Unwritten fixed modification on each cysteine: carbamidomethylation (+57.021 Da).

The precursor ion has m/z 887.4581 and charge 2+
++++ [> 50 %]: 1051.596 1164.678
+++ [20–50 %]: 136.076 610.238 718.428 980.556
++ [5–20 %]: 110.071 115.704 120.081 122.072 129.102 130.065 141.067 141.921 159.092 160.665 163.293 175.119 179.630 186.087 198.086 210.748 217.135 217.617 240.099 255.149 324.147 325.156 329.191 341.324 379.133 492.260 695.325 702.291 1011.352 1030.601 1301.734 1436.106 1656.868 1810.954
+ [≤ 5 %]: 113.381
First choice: GGGDWHIAYVLLYGPR, probability 99%
Mods: none
Precursor mass error: +1.0 ppm
Explained intensity: 62%
Bonds covered: 8 of 15
Protein: Ubiquitin carboxyl-terminal hydrolase 14 (USP14, P54578)
Protein positions: 468-483
Protein's organism: Homo sapiens
Fragment ions: y9 1051.596 | y10 1164.678 | y8 980.556 | b6 610.238 | Y immonium 136.076 | y6 718.428 | int WH 324.147 | y1 175.119 | W immonium 159.092 | y11 1301.734 | y4 492.260 | y3 329.191 | y2-NH3 255.149 | H immonium 110.071

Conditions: organism=Homo sapiens. The method of fragmentation was HCD.